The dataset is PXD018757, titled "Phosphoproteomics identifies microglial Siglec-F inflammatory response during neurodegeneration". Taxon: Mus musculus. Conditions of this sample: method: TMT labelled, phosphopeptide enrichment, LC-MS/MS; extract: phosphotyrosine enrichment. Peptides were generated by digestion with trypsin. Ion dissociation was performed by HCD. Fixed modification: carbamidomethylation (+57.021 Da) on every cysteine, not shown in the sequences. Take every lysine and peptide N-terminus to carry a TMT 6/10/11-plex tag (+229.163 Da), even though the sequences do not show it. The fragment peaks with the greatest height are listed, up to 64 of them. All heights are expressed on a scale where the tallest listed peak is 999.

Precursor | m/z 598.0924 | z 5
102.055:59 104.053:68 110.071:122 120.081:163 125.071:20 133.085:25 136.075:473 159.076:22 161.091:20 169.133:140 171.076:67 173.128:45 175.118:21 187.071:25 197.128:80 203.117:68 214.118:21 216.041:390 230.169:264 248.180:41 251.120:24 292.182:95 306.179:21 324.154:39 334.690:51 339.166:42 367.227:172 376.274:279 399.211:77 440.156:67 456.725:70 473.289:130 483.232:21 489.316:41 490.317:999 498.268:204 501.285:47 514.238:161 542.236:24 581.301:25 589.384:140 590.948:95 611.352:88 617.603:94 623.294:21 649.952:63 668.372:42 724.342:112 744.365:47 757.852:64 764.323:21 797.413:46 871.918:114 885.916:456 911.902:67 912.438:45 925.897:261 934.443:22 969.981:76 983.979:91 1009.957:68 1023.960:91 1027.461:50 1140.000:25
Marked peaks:
376.274 → y1 +K
490.317 → y2 +N
589.384 → y3 +V
367.227 → b1 +H
498.268 → b2 +M
611.352 → b3 +L
306.179 → b3 2+
668.372 → b4 +G
334.690 → b4 2+
797.413 → b5 +E
399.211 → b5 2+
912.438 → b6 +D
456.725 → b6 2+
1027.461 → b7 +D
514.238 → b7 2+
724.342 → b10 2+ +YTR
483.232 → b10 3+
885.916 → b13 2+ +PPE
590.948 → b13 3+
934.443 → b14 2+ +P
623.294 → b14 3+
983.979 → b15 2+ +V
473.289 → y2-NH3
1140.000 → b17-H2O 2+
159.076 → int(GE-CO)
169.133 → int(PV-CO)
187.071 → int(GE)
197.128 → int(PV)
214.118 → int(VN)
324.154 → int(PPE)
440.156 → int(PVY(ph))
102.055 → imm E
104.053 → imm M
110.071 → imm H
136.075 → imm Y
216.041 → imm Y(ph)
230.169 → intact tag
Interpretation: HMLGEDDYTRPPEPVY(ph)STVNK [very likely, 90%] / HMLGEDDYTRPPEPVYS(ph)TVNK [long shot, 5%]
The fragments leave the site open.
Chemical formula: C123[13C]8H203N30[15N]2O43PS | Monoisotopic mass: 2985.4349 Da | Error: -3.1 ppm | Share of listed intensity explained: 75% | Backbone bonds with an ion: 14 of 20 | Organism: Mus musculus | Measured neutral mass: 2985.426 Da | Residues whose order the peaks leave open: Y8-R10, P11-E13, Y16-T18